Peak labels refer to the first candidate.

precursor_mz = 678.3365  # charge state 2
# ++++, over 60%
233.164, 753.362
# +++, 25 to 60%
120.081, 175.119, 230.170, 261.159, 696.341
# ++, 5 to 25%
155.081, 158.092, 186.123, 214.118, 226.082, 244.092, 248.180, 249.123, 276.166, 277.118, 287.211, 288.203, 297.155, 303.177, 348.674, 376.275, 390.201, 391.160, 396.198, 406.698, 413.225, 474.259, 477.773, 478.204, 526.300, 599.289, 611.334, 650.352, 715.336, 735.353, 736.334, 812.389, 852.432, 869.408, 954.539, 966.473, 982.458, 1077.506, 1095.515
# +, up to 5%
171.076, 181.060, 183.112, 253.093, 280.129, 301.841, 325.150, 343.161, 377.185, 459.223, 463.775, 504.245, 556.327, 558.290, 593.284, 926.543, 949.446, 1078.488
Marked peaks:
120.08: F immonium
155.08: int(GP)
158.09: y1-NH3
175.12: y1
186.12: int(NV-CO)
214.12: int(NV)
226.08: int(EN-H2O)
233.16: a2
244.09: int(EN)
249.12: int(FE-CO)
261.16: b2
276.17: y2
277.12: int(FE)
325.15: int(ENV-H2O)
343.16: int(ENV)
348.67: y6^2
377.19: y7^2
390.20: b3
391.16: int(FEN)
396.20: y3-NH3
413.23: y3
504.25: b4
599.29: y5
696.34: y6
735.35: y7-H2O
736.33: y7-NH3
753.36: y7
852.43: y8
949.45: y9-NH3
966.47: y9
1077.51: y10-H2O
1078.49: y10-NH3
1095.52: y10
Peptide candidates:
* LFENVGPGEHTR (prob. 0.99)
Mods: none
Elemental formula: C59H90N18O19
Calculated mass: 1354.6630 Da
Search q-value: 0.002
Precursor neutral mass: 1354.658 Da

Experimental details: In terms of species, the sample is from Haliotis discus hannai. The study asks why abalone movement behaviour differs between day and night. Cerebral ganglia of Haliotis discus hannai were collected at midnight (group D) and noon (group L) and compared by TMT quantitative proteomics; the labelled peptide mix was fractionated into 10 fractions, each run once. Conditions of this sample: run type: fraction series; material: cerebral ganglion; time of day: 00:00 (group D) and 12:00 (group L) mixed in TMT set. The peptides come from proteins digested with trypsin. Instrument = LTQ FT; fragmentation = HCD.